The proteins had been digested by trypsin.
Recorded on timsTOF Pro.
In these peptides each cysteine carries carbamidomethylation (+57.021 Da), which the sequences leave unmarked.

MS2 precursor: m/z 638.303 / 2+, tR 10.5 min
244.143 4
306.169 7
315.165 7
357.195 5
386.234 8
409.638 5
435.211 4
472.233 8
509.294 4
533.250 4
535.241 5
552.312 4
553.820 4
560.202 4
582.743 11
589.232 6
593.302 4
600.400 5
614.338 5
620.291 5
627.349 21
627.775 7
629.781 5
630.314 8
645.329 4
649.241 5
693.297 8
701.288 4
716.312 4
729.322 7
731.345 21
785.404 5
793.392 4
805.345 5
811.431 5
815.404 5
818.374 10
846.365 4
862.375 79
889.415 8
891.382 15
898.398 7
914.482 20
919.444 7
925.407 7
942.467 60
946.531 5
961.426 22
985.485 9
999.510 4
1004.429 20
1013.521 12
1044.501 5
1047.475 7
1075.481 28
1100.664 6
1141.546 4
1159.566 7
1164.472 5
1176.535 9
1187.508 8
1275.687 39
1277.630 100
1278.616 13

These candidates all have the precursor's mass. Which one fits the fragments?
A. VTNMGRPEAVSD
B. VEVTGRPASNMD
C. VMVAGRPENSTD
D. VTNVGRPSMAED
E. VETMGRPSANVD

Option D: VTNVGRPSMAED. Matched b and y fragment ions: 4 for A, 2 for B, 3 for C, 11 for D and 3 for E.

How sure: 99%
Assigned peaks:
y6 649.24
y7 805.35
y8 862.38
y9 961.43
y10 1075.48
y11 1176.54
b3 315.17
b6 627.35
b8 811.43
b9 942.47
b10 1013.52
a9 914.48
parent-NH3 2+ 629.78
int. RPSM 472.23